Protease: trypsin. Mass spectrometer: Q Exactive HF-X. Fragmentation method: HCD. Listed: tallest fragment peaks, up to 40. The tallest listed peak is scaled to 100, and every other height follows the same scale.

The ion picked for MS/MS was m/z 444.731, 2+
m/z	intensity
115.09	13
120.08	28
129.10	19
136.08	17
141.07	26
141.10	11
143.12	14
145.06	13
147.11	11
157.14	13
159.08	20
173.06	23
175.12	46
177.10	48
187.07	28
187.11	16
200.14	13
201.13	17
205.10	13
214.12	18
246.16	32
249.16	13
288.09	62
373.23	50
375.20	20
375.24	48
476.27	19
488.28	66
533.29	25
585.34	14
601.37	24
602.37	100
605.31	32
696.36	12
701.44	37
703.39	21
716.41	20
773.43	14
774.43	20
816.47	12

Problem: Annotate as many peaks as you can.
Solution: a2 = 145.06, b2 = 173.06, y1 = 175.12, y2 = 246.16, b3 = 288.09, y3 = 375.20, y5 = 601.37, y6 = 716.41, y7 = 773.43

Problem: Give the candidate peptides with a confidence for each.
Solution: N[+0.9840]GDILEAR
Conf.: almost certain, 99%

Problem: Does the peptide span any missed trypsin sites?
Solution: No missed cleavages.